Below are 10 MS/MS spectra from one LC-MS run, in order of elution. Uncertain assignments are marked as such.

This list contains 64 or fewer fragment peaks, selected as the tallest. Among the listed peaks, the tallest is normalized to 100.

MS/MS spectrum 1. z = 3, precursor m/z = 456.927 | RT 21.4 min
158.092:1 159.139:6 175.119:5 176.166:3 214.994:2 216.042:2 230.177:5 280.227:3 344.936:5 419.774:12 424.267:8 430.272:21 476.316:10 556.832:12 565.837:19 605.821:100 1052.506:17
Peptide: no reliable match

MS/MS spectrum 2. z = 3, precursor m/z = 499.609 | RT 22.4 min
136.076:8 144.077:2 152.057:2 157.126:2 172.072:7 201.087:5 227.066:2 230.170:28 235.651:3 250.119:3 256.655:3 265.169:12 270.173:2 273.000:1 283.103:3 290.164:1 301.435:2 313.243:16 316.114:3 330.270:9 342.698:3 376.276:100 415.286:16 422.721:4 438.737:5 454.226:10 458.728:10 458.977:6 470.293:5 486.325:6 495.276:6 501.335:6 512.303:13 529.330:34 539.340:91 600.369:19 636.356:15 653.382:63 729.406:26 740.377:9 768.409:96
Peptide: [TMT6plex]-QEEIDNYK[TMT6plex] (35%); or something unlisted (65%)
Assignments: immonium Y = 136.076, tag ion = 230.170, y2++ = 270.173, y1 = 376.276, y2 = 539.340, y3-NH3 = 636.356, y3 = 653.382, y4 = 768.409

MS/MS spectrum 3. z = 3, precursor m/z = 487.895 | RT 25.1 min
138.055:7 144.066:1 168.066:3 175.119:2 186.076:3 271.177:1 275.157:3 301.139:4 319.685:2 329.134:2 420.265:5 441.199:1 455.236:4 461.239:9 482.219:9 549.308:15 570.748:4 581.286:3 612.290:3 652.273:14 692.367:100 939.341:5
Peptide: [TMT6plex]-HRDY[Phospho]VC[Carbamidomethyl]FR (95%)
Chemical formula: C58[13C]4H94N18[15N]O18PS
Species: Homo sapiens
Assignments: y1 = 175.119, b3++ = 319.685, b4++ = 441.199, parent-H3PO4+++ = 455.236, y3 = 482.219, b6++ = 570.748, y4 = 581.286, y6 = 939.341

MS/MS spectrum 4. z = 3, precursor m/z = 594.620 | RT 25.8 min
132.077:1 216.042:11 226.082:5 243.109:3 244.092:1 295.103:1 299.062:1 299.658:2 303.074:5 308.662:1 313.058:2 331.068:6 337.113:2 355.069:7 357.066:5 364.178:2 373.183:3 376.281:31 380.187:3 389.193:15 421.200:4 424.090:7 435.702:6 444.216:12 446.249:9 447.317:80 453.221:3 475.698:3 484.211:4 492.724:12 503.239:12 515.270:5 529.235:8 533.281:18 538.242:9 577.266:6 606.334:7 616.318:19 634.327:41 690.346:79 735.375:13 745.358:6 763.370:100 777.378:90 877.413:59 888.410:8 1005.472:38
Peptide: [TMT6plex]-SESTENQSY[Phospho]AK[TMT6plex] (99%)
Chemical formula: C66[13C]8H119N16[15N]2O30P
Species: Homo sapiens
Assignments: immonium Y(ph) = 216.042, internal-EN-H2O = 226.082, internal-NQ = 243.109, internal-EN = 244.092, internal-SY[Phospho]-CO = 303.074, internal-SY[Phospho]-H2O = 313.058, internal-SY[Phospho] = 331.068, y1 = 376.281, y4-H2O++ = 380.187, y4++ = 389.193, y5-H2O++ = 444.216, b2 = 446.249, y2 = 447.317, y5++ = 453.221, b3-H2O = 515.270, b3 = 533.281, a4 = 606.334, b4-H2O = 616.318, b4 = 634.327, y3 = 690.346, a5 = 735.375, b5-H2O = 745.358, b5 = 763.370, y4 = 777.378, b6 = 877.413, y5-NH3 = 888.410, b7 = 1005.472

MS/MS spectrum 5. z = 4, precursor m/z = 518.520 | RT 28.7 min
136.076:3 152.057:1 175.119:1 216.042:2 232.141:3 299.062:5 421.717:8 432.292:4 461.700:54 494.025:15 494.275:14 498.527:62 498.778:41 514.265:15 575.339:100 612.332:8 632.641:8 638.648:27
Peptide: [TMT6plex]-K[TMT6plex]IYNGDY[Phospho]YRQGR (45%); or [TMT6plex]-K[TMT6plex]IYNGDYY[Phospho]RQGR (45%)
Species: Homo sapiens
Assignments for the leading candidate: immonium Y = 136.076, y1 = 175.119, immonium Y(ph) = 216.042, y2 = 232.141, b3++ = 432.292, y6++ = 461.700, parent-H3PO4++++ = 494.025, parent-H3PO4++++ M+1 = 494.275, parent-NH3++++ = 514.265, b6++ = 575.339

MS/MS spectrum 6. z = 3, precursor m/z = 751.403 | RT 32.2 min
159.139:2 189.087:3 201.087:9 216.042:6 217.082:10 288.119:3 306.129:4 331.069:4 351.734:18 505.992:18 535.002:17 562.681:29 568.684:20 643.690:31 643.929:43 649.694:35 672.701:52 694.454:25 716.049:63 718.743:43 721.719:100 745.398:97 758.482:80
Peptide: [TMT6plex]-K[TMT6plex]DK[TMT6plex]LNTQSTY[Phospho]SEA (65%); or something unlisted (35%)
Assignments: internal-ST = 189.087, y2-H2O = 201.087, immonium Y(ph) = 216.042, internal-SE = 217.082, y3-H2O = 288.119, y3 = 306.129, internal-Y[Phospho]S = 331.069, b2++ = 351.734, b5++ = 643.929, b6++ = 694.454, parent-H3PO4+++ = 718.743, parent-H2O+++ = 745.398, b7++ = 758.482

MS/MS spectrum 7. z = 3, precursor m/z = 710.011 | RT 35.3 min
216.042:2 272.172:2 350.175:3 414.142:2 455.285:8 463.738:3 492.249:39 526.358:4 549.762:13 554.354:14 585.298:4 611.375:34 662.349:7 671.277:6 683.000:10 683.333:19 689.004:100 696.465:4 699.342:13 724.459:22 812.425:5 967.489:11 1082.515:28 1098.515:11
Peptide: unassigned

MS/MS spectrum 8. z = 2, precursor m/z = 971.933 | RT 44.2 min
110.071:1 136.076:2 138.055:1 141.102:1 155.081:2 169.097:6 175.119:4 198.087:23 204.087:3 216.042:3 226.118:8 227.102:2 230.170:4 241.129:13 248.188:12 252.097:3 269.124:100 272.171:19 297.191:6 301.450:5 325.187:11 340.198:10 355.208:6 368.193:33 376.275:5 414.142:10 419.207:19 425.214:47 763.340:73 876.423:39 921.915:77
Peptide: no confident match

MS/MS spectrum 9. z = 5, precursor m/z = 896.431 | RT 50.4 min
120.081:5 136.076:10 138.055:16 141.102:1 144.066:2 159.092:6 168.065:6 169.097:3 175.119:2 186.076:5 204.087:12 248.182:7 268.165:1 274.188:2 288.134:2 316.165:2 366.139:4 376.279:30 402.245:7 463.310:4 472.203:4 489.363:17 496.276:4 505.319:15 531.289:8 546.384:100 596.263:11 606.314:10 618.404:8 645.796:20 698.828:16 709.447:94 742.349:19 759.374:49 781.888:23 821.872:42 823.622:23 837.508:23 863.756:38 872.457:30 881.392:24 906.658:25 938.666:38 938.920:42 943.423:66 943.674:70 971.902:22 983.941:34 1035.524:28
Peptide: [TMT6plex]-LY[Phospho]LQSPHSYEDPYFDDRVHFPASTDYSTQYGLK[TMT6plex] (50%); or something unlisted (50%)
Assignments: immonium F = 120.081, immonium Y = 136.076, internal-FPA = 316.165, y1 = 376.279, internal-PASTD = 472.203, y2 = 489.363, y3 = 546.384, y4 = 709.447, b11++ = 821.872, y5 = 837.508, b13-NH3++ = 943.423

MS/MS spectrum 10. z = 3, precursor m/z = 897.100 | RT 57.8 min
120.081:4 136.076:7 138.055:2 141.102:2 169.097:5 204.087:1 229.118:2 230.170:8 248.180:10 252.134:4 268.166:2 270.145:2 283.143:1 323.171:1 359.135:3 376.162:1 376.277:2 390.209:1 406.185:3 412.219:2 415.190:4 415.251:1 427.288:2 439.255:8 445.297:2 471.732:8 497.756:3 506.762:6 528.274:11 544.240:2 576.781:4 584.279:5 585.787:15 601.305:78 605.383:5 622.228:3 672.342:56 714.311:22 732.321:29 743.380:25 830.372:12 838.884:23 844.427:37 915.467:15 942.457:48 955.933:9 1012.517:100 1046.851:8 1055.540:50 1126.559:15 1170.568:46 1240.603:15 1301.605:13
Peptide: [TMT6plex]-AY[Phospho]TSPLIDMFNNPATAAPNSQR via the M+1 peak (90%)
Chemical formula: C111[13C]4H180N30[15N]O39PS
Assignments: immonium F = 120.081, immonium Y = 136.076, internal-PA-CO = 141.102, internal-PA = 169.097, internal-ID = 229.118, tag ion = 230.170, internal-PAT-H2O = 252.134, internal-PAT = 270.145, internal-FNN = 376.162, y3 = 390.209, internal-PATAA = 412.219, internal-PLID = 439.255, y10-H2O++ = 497.756, y10++ = 506.762, b2 = 544.240, y5-NH3 = 584.279, y5 = 601.305, y6 = 672.342, b4-H2O = 714.311, b4 = 732.321, y7 = 743.380, y8 = 844.427, y9 = 915.467, b6 = 942.457, y10 = 1012.517, b7 = 1055.540, y11 = 1126.559, b8 = 1170.568, y12 = 1240.603, b9 = 1301.605

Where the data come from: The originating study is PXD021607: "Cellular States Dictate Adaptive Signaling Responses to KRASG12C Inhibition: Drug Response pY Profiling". Sample species: Homo sapiens. The sample: material: KRAS G12C lung cancer cell lines; genotype: KRAS G12C; extract: phosphotyrosine peptide enrichment (anti-pY-1000 and IMAC). Protein digestion was performed with trypsin. Instrument of acquisition: Q Exactive.